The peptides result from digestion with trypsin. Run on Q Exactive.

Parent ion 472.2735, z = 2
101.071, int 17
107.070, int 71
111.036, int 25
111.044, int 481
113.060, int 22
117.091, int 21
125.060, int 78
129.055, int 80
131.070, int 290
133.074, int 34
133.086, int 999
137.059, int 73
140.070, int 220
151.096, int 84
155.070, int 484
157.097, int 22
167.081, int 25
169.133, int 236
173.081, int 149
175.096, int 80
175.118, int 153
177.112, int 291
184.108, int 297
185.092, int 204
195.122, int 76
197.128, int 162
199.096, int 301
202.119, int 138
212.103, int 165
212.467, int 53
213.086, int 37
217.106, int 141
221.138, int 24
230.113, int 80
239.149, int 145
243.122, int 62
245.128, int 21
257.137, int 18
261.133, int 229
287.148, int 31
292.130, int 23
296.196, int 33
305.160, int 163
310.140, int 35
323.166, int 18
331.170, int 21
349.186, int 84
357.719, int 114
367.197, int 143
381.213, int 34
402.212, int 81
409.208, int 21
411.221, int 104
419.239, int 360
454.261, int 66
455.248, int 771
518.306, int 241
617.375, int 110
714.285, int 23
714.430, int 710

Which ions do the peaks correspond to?
a1 (101.071), y1 (175.118), a2 (202.119), b2-H2O (212.103), b2-NH3 (213.086), b2 (230.113), internal-PVV (296.196), y2-NH3 (305.160), b3-NH3 (310.140), y6++ (357.719), y3-NH3 (402.212), b4-NH3 (409.208), y3 (419.239), y4 (518.306), y5 (617.375), y6 (714.430)

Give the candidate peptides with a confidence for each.
QTPVVPFR
Confidence: strong

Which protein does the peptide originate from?
Signal-induced proliferation-associated 1-like protein 3 (Sipa1l3, G3X9J0), residues 1110 to 1117.

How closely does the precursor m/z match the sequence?
Calculation gives m/z 472.2716, hence an error of +4.0 ppm.